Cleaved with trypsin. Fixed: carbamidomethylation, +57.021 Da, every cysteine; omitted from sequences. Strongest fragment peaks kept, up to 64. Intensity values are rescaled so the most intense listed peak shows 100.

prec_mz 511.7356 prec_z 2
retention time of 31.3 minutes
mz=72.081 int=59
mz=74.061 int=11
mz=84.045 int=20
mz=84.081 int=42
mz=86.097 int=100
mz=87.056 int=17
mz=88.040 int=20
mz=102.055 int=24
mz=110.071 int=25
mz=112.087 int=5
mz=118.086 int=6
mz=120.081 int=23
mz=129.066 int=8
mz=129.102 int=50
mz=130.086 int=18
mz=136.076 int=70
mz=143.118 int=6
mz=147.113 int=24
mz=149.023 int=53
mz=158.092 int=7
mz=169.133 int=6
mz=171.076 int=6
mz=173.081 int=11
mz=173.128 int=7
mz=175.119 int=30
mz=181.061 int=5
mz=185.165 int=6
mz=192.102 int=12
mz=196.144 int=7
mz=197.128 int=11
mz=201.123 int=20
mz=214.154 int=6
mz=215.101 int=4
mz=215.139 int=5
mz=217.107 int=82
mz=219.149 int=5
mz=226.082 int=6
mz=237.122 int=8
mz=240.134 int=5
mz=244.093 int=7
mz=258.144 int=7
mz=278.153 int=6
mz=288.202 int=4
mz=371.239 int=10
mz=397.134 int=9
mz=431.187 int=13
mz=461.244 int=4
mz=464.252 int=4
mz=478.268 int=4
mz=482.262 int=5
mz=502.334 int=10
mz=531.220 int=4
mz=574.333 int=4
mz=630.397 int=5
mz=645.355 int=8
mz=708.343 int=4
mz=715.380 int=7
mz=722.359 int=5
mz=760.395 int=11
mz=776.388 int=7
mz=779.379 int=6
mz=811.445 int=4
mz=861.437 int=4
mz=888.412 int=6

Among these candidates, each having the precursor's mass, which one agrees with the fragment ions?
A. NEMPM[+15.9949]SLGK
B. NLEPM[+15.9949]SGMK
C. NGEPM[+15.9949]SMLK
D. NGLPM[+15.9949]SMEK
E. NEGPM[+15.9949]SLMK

The answer is E. Matched b and y fragment ions: 3 for A, 2 for B, 3 for C, 1 for D and 6 for E.

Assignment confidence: very strong
Marked peaks:
84.045 → immonium E-H2O
84.081 → immonium K-NH3
86.097 → immonium L/I
87.056 → a1
102.055 → immonium E
129.102 → y1-H2O
130.086 → y1-NH3
147.113 → y1
226.082 → b2-H2O
244.093 → b2
278.153 → y2
461.244 → y4-NH3
478.268 → y4
715.380 → y7-CH4SO
722.359 → y6
779.379 → y7